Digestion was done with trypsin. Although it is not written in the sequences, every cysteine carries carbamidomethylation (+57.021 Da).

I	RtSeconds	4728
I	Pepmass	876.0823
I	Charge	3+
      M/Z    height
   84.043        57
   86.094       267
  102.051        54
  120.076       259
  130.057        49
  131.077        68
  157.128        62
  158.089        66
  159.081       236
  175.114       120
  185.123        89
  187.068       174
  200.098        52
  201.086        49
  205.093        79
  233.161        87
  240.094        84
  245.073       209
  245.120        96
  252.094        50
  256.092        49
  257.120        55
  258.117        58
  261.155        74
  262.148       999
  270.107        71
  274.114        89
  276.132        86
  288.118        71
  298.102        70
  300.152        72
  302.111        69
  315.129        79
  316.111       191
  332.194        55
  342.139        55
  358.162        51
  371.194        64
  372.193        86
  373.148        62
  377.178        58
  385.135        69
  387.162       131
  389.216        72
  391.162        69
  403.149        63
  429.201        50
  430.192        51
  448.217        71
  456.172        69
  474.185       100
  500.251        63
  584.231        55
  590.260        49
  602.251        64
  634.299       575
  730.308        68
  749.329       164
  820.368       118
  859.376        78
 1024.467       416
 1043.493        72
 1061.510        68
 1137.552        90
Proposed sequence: SAEDAQQFLAIADELFGADWADSR, probability 99%
Mods: none
Chemical formula: C115H168N30O41
Calculated monoisotopic mass: 2625.1983 Da
Precursor mass error: +10.2 ppm
Explained intensity: 72%
Cleavages seen: 16 of 23
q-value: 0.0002
Neutral mass: 2625.225 Da
Stretches of unproven order: S1-A2, F8-A10, I11-E14, F16-G17
Assigned peaks: 175.114 (y1+), 262.148 (y2+), 377.178 (y3+), 448.217 (y4+), 634.299 (y5+), 749.329 (y6+), 820.368 (y7+), 1024.467 (y9+), 1137.552 (y10+), 159.081 (b2+), 288.118 (b3+), 403.149 (b4+), 474.185 (b5+), 602.251 (b6+), 730.308 (b7+), 1061.510 (b10+), 158.089 (y1-NH3+), 245.120 (y2-NH3+), 430.192 (y4-H2O+), 270.107 (b3-H2O+), 385.135 (b4-H2O+), 456.172 (b5-H2O+), 584.231 (b6-H2O+), 859.376 (b8-H2O+), 1043.493 (b10-H2O+), 131.077 (a2+), 201.086 (AE internal), 276.132 (QF internal), 298.102 (AED-H2O internal), 300.152 (IAD internal), 302.111 (DW internal), 315.129 (DAQ internal), 316.111 (AED internal), 358.162 (DEL internal), 371.194 (AIAD internal), 373.148 (ADW internal), 389.216 (QFL internal), 391.162 (FGAD internal), 429.201 (IADE internal), 84.043 (imm E-H2O), 86.094 (imm L/I)